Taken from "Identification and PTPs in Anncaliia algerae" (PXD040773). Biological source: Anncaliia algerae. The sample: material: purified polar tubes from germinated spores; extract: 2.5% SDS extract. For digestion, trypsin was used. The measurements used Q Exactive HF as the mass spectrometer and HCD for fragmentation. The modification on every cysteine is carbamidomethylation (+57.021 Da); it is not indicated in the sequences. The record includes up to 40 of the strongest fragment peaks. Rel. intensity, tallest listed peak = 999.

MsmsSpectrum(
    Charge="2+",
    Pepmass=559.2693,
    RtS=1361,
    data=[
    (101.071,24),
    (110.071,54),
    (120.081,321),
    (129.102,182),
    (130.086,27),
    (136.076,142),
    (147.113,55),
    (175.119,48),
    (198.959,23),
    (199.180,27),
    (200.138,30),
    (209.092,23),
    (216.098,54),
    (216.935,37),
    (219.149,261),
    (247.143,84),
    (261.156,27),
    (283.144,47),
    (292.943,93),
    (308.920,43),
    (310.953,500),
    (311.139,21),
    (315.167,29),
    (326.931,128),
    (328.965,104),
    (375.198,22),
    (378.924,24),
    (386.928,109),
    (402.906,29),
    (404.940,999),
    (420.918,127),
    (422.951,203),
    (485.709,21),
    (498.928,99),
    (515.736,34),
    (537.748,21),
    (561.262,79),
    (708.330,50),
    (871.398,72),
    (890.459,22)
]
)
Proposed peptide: FVYFGENNK
Probability correct: 99%
Modifications: none; Formula: C53H72N12O15; Precursor mass error: +0.0 ppm; Intensity explained: 31%; Cleavages seen: 6 of 8; Protein: Signal recognition particle receptor subunit beta (H312_00247, A0A059F5F9); Organism: Anncaliia algerae; Stretches of unproven order: F1-V2, G5-E6
Interpreted peaks:
120.08	imm. F
129.10	y_1-H2O
130.09	y_1-NH3
136.08	imm. Y
147.11	y_1
219.15	a_2
247.14	b_2
261.16	y_2
375.20	y_3
561.26	y_5
708.33	y_6
871.40	y_7